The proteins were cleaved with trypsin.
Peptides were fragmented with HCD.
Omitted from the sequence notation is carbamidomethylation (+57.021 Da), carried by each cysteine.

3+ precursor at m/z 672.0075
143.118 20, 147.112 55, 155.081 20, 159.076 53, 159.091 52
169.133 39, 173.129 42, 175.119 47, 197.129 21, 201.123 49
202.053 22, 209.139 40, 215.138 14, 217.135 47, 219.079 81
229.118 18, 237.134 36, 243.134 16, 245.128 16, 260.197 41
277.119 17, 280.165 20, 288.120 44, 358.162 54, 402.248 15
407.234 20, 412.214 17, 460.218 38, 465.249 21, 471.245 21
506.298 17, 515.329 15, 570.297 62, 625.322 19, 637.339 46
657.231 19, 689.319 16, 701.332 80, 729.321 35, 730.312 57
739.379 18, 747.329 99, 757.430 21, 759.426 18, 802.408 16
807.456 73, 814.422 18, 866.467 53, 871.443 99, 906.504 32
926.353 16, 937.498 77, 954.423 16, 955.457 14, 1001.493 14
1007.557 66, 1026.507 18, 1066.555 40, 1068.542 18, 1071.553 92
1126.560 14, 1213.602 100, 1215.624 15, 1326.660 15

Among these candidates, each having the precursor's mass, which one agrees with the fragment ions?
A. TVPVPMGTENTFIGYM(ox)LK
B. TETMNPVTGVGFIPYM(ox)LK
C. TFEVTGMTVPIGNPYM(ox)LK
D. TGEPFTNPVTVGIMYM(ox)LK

D
Series b and y, matched ions: 6 for A, 4 for B, 4 for C and 11 for D.

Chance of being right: 0.99
Annotated peaks: y1 at 147.112, y2 at 260.197, y3 at 407.234, y4 at 570.297, y5 at 701.332, y6 at 814.422, y7 at 871.443, y9 at 1071.553, b2 at 159.076, b3 at 288.120, b7 at 747.329, y4-CH4SO at 506.298, y5-CH4SO at 637.339, y9-CH4SO at 1007.557, b7-H2O at 729.321, b7-NH3 at 730.312, internal PFTN at 460.218
Probable co-eluting peptide: DMSHADWTYFNQLLNR, 3+, precursor 670.98. Ions: y1 at 175.119, y3 at 402.248, y4 at 515.329, b6 at 657.231, y6 at 757.430